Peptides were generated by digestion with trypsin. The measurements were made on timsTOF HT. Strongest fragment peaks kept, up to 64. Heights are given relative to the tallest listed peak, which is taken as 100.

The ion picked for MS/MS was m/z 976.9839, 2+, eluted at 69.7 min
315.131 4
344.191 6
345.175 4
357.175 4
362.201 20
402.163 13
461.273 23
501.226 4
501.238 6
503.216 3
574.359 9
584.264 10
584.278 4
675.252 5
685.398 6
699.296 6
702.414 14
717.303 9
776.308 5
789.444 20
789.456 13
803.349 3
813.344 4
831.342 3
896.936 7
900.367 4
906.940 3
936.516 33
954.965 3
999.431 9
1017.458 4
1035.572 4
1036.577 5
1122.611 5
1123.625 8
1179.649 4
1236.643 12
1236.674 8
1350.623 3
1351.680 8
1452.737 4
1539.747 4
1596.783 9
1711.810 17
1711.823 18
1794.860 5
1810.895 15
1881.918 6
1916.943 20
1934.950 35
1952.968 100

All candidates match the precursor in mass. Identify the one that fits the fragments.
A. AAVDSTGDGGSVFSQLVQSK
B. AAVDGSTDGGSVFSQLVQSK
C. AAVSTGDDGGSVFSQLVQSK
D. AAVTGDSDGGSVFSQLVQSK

B, peptide AAVDGSTDGGSVFSQLVQSK. The number of matched b and y ions is 19 for A, 22 for B, 17 for C and 17 for D.

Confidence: 99%
Peak labels: 344.191 -> y3-H2O, 345.175 -> y3-NH3, 357.175 -> b4, 362.201 -> y3, 461.273 -> y4, 501.226 -> b6, 574.359 -> y5, 584.264 -> b7-H2O, 685.398 -> y6-NH3, 699.296 -> b8-H2O, 702.414 -> y6, 717.303 -> b8, 789.444 -> y7, 803.349 -> a10, 813.344 -> b10-H2O, 831.342 -> b10, 896.936 -> y18-H2O 2+, 900.367 -> b11-H2O, 936.516 -> y8, 999.431 -> b12-H2O, 1017.458 -> b12, 1035.572 -> y9, 1036.577 -> y9 iso1, 1122.611 -> y10, 1179.649 -> y11, 1236.643 -> y12, 1351.680 -> y13, 1452.737 -> y14, 1539.747 -> y15, 1596.783 -> y16, 1711.810 -> y17, 1810.895 -> y18, 1881.918 -> y19